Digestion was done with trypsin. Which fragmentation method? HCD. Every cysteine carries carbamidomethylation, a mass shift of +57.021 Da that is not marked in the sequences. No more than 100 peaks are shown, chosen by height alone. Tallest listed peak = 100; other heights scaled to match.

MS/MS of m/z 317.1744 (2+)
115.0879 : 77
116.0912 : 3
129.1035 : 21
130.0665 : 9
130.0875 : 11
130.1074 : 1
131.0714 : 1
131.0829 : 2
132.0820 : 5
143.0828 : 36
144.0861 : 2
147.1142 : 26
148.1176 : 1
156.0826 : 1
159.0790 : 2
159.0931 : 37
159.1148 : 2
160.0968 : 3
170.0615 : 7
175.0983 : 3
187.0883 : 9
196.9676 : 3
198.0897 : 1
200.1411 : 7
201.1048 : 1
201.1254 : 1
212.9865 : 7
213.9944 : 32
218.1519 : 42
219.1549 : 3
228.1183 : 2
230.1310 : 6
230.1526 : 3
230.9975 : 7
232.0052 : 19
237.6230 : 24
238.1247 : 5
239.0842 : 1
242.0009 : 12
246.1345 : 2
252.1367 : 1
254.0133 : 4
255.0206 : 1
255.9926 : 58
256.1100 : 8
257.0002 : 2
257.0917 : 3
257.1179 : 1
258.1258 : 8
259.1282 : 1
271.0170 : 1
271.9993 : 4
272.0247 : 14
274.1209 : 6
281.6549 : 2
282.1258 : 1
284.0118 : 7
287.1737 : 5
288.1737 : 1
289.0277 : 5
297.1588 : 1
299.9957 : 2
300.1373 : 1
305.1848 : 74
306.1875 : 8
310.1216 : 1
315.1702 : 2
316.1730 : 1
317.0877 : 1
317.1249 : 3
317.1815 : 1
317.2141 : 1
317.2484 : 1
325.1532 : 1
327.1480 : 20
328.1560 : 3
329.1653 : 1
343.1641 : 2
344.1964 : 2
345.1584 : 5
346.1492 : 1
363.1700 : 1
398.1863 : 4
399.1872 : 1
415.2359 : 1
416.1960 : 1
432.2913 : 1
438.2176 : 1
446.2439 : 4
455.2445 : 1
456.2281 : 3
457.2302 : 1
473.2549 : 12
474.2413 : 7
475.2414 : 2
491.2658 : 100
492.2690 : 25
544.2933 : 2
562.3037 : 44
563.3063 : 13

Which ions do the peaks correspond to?
115.0879,a2
116.0912,a2 13C
129.1035,y1-H2O
130.0875,y1-NH3
130.1074,y1-H2O 13C
131.0829,int. SA-CO
143.0828,b2
144.0861,b2 13C
147.1142,y1
148.1176,y1 13C
159.0790,int. SA
159.0931,immonium W
160.0968,immonium W 13C
200.1411,y2-H2O
201.1254,y2-NH3
218.1519,y2
219.1549,y2 13C
230.1310,int. AW-CO
237.6230,y4-NH3 2+
238.1247,y4-NH3 2+ 13C
246.1345,y4 2+
256.1100,int. WS-H2O
258.1258,int. AW
259.1282,int. AW 13C
274.1209,int. WS
281.6549,y5 2+
287.1737,y3-H2O
305.1848,y3
306.1875,y3 13C
327.1480,int. AWS-H2O
329.1653,b3
345.1584,int. AWS
398.1863,b4-H2O
399.1872,b4-H2O 13C
416.1960,b4
473.2549,y4-H2O
474.2413,y4-NH3
475.2414,y4-NH3 13C
491.2658,y4
492.2690,y4 13C
544.2933,y5-H2O
562.3037,y5
563.3063,y5 13C

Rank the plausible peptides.
AAWSAK (secure, 98%)

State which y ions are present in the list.
y1, y2, y3, y4 and y5.

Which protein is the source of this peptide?
Lethal(3)malignant brain tumor-like protein 2 (L3MBTL2, Q969R5), residues 146 to 151.